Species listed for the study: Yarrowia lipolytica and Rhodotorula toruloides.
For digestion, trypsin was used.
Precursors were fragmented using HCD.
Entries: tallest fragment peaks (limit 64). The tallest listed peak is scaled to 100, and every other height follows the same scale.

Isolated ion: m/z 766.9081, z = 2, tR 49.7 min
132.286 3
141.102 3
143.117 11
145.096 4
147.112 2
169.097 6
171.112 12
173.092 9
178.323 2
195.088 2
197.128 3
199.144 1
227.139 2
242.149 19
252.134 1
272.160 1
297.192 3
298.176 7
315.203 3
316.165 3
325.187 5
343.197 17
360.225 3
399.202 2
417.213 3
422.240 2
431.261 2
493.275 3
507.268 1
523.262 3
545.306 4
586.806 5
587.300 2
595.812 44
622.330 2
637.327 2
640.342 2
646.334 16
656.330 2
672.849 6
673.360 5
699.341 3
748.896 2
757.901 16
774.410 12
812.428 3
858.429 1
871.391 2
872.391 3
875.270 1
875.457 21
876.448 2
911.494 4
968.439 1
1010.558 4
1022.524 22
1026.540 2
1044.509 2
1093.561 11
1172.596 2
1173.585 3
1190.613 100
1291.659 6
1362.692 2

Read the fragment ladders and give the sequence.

The neutral mass calculated from the precursor m/z 766.9081 and charge 2+ is 1531.802 Da.

We read the y series from the C-terminus, starting from water plus a proton (19.018):
y1 147.112: +128.094 = K
y(n) 360.225: +213.113 = a gap consistent with G + R, or N + V
y(n) 431.261: +71.036 = A
y(n) 545.306: +114.045 = N
y(n) 673.360: +128.054 = Q
y(n) 774.410: +101.050 = T
y(n) 875.457: +101.047 = T
y(n) 1022.524: +147.067 = F
y(n) 1093.561: +71.037 = A
y(n) 1190.613: +97.052 = P
y(n) 1291.659: +101.046 = T
y(n) 1362.692: +71.033 = A
Beyond the last y ion, up to the whole peptide (MH+): 170.12 = a gap consistent with A + V, or G + L/I

b series, N-terminal residue first, counted from a proton (1.007):
b2 171.112: +170.105 = a gap consistent with A + V, or G + L/I
b3 242.149: +71.037 = A
b4 343.197: +101.048 = T
b(n) 1173.585: +830.388 = a gap, left open

So far the sequence reads [170.105]ATPAFTTQNA[213.113]K, with masses in place of the unread parts.

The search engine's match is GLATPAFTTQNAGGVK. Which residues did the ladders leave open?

GL weighs 170.106, for the gap of 170.105.
GGV weighs 213.111, for the gap of 213.113.
Peptide mass: 1531.799 Da (calculated).

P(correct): 0.99
Ion assignments:
147.112 y1
360.225 y4
431.261 y5
545.306 y6
673.360 y7
774.410 y8
875.457 y9
1022.524 y10
1093.561 y11
1190.613 y12
595.812 y12++
1291.659 y13
646.334 y13++
1362.692 y14
171.112 b2
242.149 b3
343.197 b4
1173.585 b12
656.330 y7-NH3
858.429 y9-NH3
1172.596 y12-H2O
586.806 y12-H2O++
587.300 y12-NH3++
637.327 y13-H2O++
672.849 y14-H2O++
325.187 b4-H2O
422.240 b5-H2O
493.275 b6-H2O
640.342 b7-H2O
143.117 a2
315.203 a4
757.901 parent-H2O++
141.102 PA-CO internal
145.096 AT-CO internal
169.097 PA internal
173.092 AT internal
316.165 PAF internal
417.213 TPAF internal